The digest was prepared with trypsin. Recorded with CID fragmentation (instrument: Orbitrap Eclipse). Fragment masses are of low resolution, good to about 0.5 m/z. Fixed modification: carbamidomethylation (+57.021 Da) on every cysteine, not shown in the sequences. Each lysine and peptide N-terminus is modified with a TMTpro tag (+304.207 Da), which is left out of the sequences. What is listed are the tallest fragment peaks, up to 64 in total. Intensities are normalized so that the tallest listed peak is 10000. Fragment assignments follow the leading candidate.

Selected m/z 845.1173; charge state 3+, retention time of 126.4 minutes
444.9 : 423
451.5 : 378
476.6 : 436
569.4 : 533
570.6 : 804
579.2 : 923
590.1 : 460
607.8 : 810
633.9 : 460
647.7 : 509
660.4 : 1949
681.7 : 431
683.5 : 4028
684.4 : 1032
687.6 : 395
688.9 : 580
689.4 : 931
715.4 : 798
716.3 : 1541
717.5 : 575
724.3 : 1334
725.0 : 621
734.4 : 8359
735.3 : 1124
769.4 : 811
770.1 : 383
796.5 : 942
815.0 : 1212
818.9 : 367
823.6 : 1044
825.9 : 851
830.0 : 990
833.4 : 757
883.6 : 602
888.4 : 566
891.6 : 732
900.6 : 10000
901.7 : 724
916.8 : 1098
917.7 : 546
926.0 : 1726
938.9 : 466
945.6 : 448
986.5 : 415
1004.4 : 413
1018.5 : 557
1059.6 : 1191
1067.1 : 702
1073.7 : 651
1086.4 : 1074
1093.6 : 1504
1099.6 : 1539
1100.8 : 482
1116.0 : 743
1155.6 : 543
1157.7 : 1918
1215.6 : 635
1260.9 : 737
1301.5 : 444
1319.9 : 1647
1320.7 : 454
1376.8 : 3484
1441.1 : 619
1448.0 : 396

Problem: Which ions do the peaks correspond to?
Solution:
683.5 → y6
796.5 → y7
883.6 → y8
1093.6 → y10
1319.9 → y12
660.4 → y12++
1376.8 → y13
688.9 → y13++
724.3 → y14++
823.6 → y16++
900.6 → y18++
590.1 → b5
734.4 → b7
888.4 → b9
1157.7 → b12
579.2 → b12++
607.8 → b13++
769.4 → b16++
825.9 → b17++
926.0 → b19++
1059.6 → b22++
716.3 → b7-H2O
570.6 → b12-H2O++
1086.4 → b11 or y24++
684.4 → y6 M+1
717.5 → b7-H2O M+1
735.3 → b7 M+1
1320.7 → y12 M+1

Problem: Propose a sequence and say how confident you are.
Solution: GGGGGGSPGPTAGPEPLSLPGILHF (0.99)

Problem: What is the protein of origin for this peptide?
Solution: Striatin-4 (Strn4, P58404), residues 47 to 71.